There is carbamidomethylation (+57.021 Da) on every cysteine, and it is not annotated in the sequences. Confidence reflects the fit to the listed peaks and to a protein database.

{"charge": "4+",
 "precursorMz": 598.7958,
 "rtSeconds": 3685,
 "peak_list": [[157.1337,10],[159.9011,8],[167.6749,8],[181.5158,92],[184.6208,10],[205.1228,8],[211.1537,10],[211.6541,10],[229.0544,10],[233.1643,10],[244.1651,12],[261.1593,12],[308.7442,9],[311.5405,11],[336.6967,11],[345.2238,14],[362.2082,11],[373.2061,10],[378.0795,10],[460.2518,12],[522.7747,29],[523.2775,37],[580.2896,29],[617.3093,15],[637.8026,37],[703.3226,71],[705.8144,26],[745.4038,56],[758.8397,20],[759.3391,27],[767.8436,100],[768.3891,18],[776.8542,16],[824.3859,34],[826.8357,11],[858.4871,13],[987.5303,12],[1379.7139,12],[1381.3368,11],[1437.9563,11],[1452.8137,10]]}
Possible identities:
  KPPGFAFIEMDDLRDAEDAVR - 90%
Modifications: none
Elemental formula: C105H162N28O34S
Precursor error: +0.5 ppm
Matched intensity: 61%
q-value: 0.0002
Species: Chlamydomonas reinhardtii
Observed mass: 2391.154 Da
Order not shown by the fragments: K1-F7, L13-E17, A19-R21
Interpreted peaks:
y13^2+: 767.8436
y12^2+: 703.3226
b7: 745.4038
y11^2+: 637.8026
y9^2+ isotope: 523.2775
y14^2+: 824.3859
y9^2+: 522.7747
y10^2+: 580.2896
y13-H2O^2+ isotope: 759.3391
y13-H2O^2+: 758.8397
internal-PPGFAF: 617.3093
y3: 345.2238
b8: 858.4871
y4: 460.2518
b9: 987.5303
internal-FI: 261.1593
b7^2+: 373.2061
internal-FI-CO: 233.1643

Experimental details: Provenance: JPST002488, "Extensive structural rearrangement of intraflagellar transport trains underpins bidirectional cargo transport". Sample source (organism): Chlamydomonas reinhardtii. Sample conditions: strain: CC-4422 (dhc1b-3, mt+); genotype: dhc1b-3 temperature-sensitive dynein-2 heavy chain mutant; material: cilia; treatment: 34 °C for 10 hours, in situ DSSO cross-linking; medium: Tris-acetate-phosphate (TAP); extract: DSSO cross-linked peptides, size exclusion chromatography fraction; fraction: SEC C4. The protease used was trypsin. The peptides were measured on Orbitrap Eclipse.